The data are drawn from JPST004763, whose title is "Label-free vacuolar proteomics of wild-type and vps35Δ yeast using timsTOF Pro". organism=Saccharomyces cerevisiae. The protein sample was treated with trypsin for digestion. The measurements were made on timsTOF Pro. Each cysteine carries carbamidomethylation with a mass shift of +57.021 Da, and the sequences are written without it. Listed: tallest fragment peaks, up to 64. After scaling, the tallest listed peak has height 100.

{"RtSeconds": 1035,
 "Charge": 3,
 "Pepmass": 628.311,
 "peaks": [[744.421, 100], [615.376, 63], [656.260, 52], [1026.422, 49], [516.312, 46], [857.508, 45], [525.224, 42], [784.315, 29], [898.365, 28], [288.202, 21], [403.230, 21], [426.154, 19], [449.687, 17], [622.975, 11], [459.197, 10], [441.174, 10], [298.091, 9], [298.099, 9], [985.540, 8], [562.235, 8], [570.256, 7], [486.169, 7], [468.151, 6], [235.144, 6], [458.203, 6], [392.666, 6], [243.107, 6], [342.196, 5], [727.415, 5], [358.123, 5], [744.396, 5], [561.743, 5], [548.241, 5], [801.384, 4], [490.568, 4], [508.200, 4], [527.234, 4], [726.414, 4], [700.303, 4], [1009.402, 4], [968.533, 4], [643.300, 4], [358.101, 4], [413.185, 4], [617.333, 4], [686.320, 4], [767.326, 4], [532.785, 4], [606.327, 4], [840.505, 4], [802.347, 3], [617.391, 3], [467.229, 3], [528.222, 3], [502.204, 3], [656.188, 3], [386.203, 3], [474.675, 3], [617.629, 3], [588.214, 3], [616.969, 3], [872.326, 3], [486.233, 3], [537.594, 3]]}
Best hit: HCQVMQNQLEVIDLR
Assignment confidence: 99%
Calculated mass: 1881.9189 Da; Explained intensity: 76%; Protein: Target of rapamycin complex 1 subunit KOG1 (KOG1, P38873); Residues: 870-884; Organism: Saccharomyces cerevisiae; Order not shown by the fragments: H1-C2, L14-R15
Marked peaks: y2 +LR = 288.202 | y3 +D = 403.230 | y4 +I = 516.312 | y5 +V = 615.376 | y6 +E = 744.421 | y7 +L = 857.508 | b2 +HC = 298.099 | b3 +Q = 426.154 | b4 +V = 525.224 | b5 +M = 656.260 | b6 +Q = 784.315 | b6^2+ = 392.666 | b7 +N = 898.365 | b7^2+ = 449.687 | b8 +Q = 1026.422 | b9^2+ +L = 570.256 | y3-NH3 = 386.203 | y6-H2O = 726.414 | y8-NH3 = 968.533 | b4-NH3 = 508.200 | b7-NH3^2+ = 441.174 | b8-NH3 = 1009.402 | b9-NH3^2+ = 561.743 | internal-QN = 243.107 | internal-MQNQ = 502.204